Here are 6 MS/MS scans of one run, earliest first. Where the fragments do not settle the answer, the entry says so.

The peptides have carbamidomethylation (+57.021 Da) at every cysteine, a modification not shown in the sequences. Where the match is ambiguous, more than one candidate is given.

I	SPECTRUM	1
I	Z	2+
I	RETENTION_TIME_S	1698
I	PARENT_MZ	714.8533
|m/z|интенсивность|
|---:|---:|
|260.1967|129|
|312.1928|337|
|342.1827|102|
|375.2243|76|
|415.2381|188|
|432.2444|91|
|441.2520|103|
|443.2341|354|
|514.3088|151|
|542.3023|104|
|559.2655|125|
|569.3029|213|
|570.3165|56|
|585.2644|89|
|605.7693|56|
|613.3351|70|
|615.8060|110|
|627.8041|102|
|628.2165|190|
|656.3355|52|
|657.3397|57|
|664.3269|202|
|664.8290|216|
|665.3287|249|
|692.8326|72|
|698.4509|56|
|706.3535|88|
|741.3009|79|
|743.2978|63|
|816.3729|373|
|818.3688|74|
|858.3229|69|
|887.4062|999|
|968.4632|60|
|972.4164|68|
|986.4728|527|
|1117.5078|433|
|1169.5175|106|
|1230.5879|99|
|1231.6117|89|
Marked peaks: 260.1967 is y2+ | 375.2243 is y3+ | 432.2444 is y4+ | 569.3029 is y5+ | 656.3355 is y6+ | 816.3729 is y7+ | 887.4062 is y8+ | 986.4728 is y9+ | 1117.5078 is y10+ | 559.2655 is y10++ | 1230.5879 is y11+ | 615.8060 is y11++ | 664.3269 is y12++ | 312.1928 is b3+ | 443.2341 is b4+ | 542.3023 is b5+ | 613.3351 is b6+ | 1169.5175 is b11+ | 585.2644 is b11++ | 968.4632 is y9-H2O+ | 415.2381 is a4+ | 514.3088 is a5+ | 342.1827 is int(PLM) | 441.2520 is int(PLMV) | 664.8290 is y12++ 13C | 665.3287 is y12++ 13C2
Top hit: TPLMVACSHGDIK, probability 99%
Calculated monoisotopic mass: 1427.6901 Da; Backbone bonds with an ion: 11 of 12; Order taken from the database: I12-K13

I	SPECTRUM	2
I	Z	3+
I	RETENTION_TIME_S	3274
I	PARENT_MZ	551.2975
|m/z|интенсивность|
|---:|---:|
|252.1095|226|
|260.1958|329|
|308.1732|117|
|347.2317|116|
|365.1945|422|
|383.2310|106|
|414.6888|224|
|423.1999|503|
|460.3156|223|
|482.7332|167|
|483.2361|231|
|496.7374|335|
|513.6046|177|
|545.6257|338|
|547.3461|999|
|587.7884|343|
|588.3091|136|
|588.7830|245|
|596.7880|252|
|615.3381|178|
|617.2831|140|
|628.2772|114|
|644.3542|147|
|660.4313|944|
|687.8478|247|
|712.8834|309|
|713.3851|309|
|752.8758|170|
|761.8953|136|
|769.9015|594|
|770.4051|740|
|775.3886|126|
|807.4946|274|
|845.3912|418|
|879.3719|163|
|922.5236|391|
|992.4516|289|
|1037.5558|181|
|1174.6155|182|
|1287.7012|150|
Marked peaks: 260.1958 is y2+ | 460.3156 is y4+ | 660.4313 is y6+ | 712.8834 is y13++ | 769.9015 is y15++ | 513.6046 is y15+++ | 992.4516 is b10+ | 545.6257 is p-NH3+++ | 713.3851 is y13++ 13C | 770.4051 is y15++ 13C
Top hit: LGGNYDLTGTSIVTIK, probability 65%; or LDMKTNMETKIVTK, probability 5%
More than one sequence is compatible with the scan.

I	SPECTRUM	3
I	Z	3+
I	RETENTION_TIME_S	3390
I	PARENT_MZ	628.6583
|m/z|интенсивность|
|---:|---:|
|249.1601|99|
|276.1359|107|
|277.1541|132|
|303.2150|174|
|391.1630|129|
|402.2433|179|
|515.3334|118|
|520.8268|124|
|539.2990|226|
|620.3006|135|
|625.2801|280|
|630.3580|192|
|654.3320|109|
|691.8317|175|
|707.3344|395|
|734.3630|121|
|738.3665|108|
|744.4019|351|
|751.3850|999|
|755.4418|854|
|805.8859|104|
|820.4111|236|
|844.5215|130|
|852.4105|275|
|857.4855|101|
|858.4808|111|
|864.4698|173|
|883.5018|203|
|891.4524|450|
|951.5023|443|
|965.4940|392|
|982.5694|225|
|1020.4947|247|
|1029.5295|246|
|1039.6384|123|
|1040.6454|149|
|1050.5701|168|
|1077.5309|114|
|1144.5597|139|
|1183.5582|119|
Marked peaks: 654.3320 is y5+ | 751.3850 is y6+ | 864.4698 is y7+ | 951.5023 is y8+ | 1050.5701 is y9+ | 1020.4947 is b10+ | 734.3630 is y6-NH3+
Top hit: EISSNVGFVSLPDQVHR, probability 90%
Calculated monoisotopic mass: 1882.9537 Da; Backbone bonds with an ion: 5 of 16; Order taken from the database: E1-F8, D13-R17
Likely also present: YQLNLFDESK (2+, m/z 628.81): 625.2801 is y5+ | 738.3665 is y6+ | 852.4105 is y7+ | 965.4940 is y8+

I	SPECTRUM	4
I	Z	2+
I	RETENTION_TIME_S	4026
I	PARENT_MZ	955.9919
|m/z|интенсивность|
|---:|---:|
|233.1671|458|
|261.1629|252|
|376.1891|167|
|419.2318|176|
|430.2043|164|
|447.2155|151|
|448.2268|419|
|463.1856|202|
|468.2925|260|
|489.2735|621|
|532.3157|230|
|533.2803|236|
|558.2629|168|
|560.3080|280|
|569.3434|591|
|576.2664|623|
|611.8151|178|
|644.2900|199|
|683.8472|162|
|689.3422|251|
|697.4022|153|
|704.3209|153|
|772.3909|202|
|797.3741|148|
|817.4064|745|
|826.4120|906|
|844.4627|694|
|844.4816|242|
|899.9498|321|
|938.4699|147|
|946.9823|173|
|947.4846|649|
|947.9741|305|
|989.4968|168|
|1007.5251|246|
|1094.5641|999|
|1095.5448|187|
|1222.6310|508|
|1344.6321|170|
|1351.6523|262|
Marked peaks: 468.2925 is y4+ | 569.3434 is y5+ | 697.4022 is y6+ | 844.4627 is y7+ | 1007.5251 is y8+ | 1094.5641 is y9+ | 1222.6310 is y10+ | 611.8151 is y10++ | 1351.6523 is y11+ | 261.1629 is b2+ | 489.2735 is b4+ | 560.3080 is b5+ | 689.3422 is b6+ | 817.4064 is b7+ | 233.1671 is a2+ | 532.3157 is a5+ | 946.9823 is p-H2O++ | 947.4846 is p-NH3++ | 376.1891 is int(FID)
Top hit: IFIDAEQSYFQTAIHK, probability 99%
Calculated monoisotopic mass: 1909.9574 Da; Backbone bonds with an ion: 10 of 15; Order taken from the database: I1-F2, I3-D4, A13-K16

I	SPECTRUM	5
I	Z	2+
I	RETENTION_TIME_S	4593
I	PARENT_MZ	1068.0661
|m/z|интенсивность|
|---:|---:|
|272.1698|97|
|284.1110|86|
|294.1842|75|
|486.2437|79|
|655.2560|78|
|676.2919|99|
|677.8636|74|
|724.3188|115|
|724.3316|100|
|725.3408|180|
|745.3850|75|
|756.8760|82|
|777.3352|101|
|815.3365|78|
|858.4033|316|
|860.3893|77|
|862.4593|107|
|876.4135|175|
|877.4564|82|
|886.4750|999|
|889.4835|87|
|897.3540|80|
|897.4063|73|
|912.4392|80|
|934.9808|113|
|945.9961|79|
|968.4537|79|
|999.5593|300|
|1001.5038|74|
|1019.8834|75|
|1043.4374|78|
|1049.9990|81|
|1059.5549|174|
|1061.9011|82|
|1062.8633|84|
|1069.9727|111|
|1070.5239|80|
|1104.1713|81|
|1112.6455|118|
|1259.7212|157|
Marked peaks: 886.4750 is y8+ | 999.5593 is y9+ | 1112.6455 is y10+ | 1259.7212 is y11+ | 676.2919 is b6+ | 777.3352 is b7+ | 876.4135 is b8+ | 858.4033 is b8-H2O+ | 1059.5549 is p-NH3++
Top hit: SLMETNTVFIIPSNAQTIR, probability 90%
Calculated monoisotopic mass: 2134.1092 Da; Backbone bonds with an ion: 6 of 18; Order taken from the database: S1-N6, P12-R19

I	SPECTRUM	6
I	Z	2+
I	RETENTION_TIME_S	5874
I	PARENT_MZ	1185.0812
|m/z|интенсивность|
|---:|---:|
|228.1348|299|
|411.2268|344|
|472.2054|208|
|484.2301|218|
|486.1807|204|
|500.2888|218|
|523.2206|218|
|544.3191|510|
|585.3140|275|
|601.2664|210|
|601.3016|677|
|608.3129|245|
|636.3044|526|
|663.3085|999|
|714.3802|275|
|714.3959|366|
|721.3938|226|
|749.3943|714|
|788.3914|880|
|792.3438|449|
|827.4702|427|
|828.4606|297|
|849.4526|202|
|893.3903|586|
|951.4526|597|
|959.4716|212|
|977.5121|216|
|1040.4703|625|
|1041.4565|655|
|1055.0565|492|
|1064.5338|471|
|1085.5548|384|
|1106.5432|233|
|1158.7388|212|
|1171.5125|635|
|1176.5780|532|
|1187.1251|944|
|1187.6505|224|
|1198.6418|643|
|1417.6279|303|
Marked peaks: 663.3085 is y6+ | 792.3438 is y7+ | 893.3903 is y8+ | 1040.4703 is y9+ | 1171.5125 is y10+ | 601.3016 is b5+ | 714.3802 is b6+ | 827.4702 is b7+ | 1085.5548 is b9+ | 1198.6418 is b10+ | 1176.5780 is p-NH3++
Top hit: ICVDLLLEELMFTEGTDQSR, probability 90%
Calculated monoisotopic mass: 2368.1290 Da; Backbone bonds with an ion: 9 of 19; Order taken from the database: I1-L5, G15-R20
Likely also present: DFPYLLVEESIIYDEQLQR (2+, m/z 1185.60): 523.2206 is b4+ | 544.3191 is y4+ | 636.3044 is b5+ | 788.3914 is y6+ | 951.4526 is y7+ | 1064.5338 is y8+ | 1106.5432 is b9+

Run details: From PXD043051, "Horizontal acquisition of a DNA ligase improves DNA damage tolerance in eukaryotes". Taxon: Adineta vaga. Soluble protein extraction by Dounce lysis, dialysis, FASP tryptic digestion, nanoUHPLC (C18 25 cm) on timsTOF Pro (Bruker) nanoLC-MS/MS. Conditions of this sample: material: whole animal soluble protein extract. Digestion enzyme: trypsin. Instrument of acquisition: timsTOF Pro.